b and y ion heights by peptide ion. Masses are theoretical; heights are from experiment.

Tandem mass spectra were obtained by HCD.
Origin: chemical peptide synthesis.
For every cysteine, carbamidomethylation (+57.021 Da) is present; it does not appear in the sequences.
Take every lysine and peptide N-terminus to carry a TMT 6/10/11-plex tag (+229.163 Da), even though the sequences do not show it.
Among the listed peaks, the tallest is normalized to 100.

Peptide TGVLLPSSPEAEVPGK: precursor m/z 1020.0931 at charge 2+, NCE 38
530.350|100 = y3,
600.392|68 = b4,
487.308|52 = b3,
713.476|40 = b5,
388.239|17 = b2,
376.276|13 = y1,
629.418|12 = y4,
1326.710|9 = y11,
331.218|7 = b1,
1055.593|5 = y8,
984.593|4 = b8,
433.297|3 = y2,
758.461|3 = y5,
829.498|3 = y6,
897.561|2 = b7,
1410.768|2 = b12,
1142.625|1 = y9,
1509.836|1 = b13

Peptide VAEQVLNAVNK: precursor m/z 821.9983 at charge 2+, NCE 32
756.445|100 = b5,
490.319|95 = y2,
329.239|89 = b1,
657.377|84 = b4,
887.551|83 = y6,
529.318|71 = b3,
774.467|70 = y5,
869.529|58 = b6,
1314.758|56 = y10,
376.276|55 = y1,
400.276|49 = b2,
660.424|45 = y4,
589.387|44 = y3,
1054.609|43 = b8,
983.572|38 = b7,
986.620|38 = y7,
1114.678|36 = y8,
1153.678|34 = b9,
1243.721|25 = y9,
1267.721|15 = b10

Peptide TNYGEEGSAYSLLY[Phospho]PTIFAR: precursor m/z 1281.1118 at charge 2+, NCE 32
704.409|100 = y6,
175.119|64 = y1,
393.224|57 = y3,
923.431|53 = b6,
608.324|47 = b3,
331.218|46 = b1,
794.388|44 = b5,
445.261|41 = b2,
1260.639|39 = y10,
947.439|38 = y7,
1060.523|32 = y8,
1138.521|32 = b9,
1301.585|26 = b10,
1614.785|25 = b13,
246.156|24 = y2,
1067.484|24 = b8,
1388.617|24 = b11,
1857.815|22 = b14,
1423.702|19 = y11,
1501.701|19 = b12,
1638.793|19 = y14,
665.346|17 = b4,
1173.607|16 = y9,
1954.867|16 = b15,
980.452|15 = b7,
506.309|13 = y4,
1494.739|13 = y12

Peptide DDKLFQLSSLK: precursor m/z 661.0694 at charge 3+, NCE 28
603.350|100 = b6++,
659.892|70 = b7++,
663.424|58 = y4,
539.321|56 = b5++,
460.224|37 = b2,
376.276|36 = y1,
576.392|35 = y3,
465.787|27 = b4++,
703.408|27 = b8++,
776.508|26 = y5,
761.492|25 = y9++,
345.197|18 = b1,
489.360|18 = y2,
746.924|14 = b9++,
904.567|14 = y6,
409.245|13 = b3++,
819.006|8 = y10++,
803.466|6 = b10++,
1051.635|5 = y7,
452.787|3 = y6++,
930.566|3 = b4,
1077.635|2 = b5,
1164.719|2 = y8

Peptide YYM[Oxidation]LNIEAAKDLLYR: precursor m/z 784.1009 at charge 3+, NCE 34
564.350|100 = y4,
589.858|73 = y8++,
175.119|55 = y1,
893.976|55 = b11++,
393.234|36 = b1,
556.297|18 = b2,
654.380|18 = y9++,
703.332|18 = b3,
1088.592|18 = b14++,
710.922|9 = y10++,
767.943|9 = y11++,
824.485|9 = y12++,
950.518|9 = b12++,
979.535|9 = y14++,
1007.060|9 = b13++

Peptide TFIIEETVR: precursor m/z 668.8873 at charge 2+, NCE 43
175.119|100 = y1,
591.370|45 = b3,
478.286|44 = b2,
331.218|43 = b1,
375.235|27 = y3,
704.454|21 = b4,
504.278|18 = y4,
833.497|16 = b5,
274.187|14 = y2,
962.540|8 = b6,
746.404|7 = y6,
1006.557|6 = y8,
859.488|5 = y7,
633.320|4 = y5,
1063.587|2 = b7,
1162.656|1 = b8

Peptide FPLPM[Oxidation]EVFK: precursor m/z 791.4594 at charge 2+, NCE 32
377.239|100 = b1,
587.375|40 = b3,
1205.680|29 = y8,
498.275|28 = y6++,
995.543|23 = y6,
523.344|17 = y2,
376.276|15 = y1,
622.413|11 = y3,
603.344|9 = y8++,
751.455|9 = y4,
474.291|8 = b2,
960.506|3 = b6,
554.817|2 = y7++,
898.491|2 = y5,
1059.575|2 = b7,
1108.627|2 = y7,
376.231|1 = y4++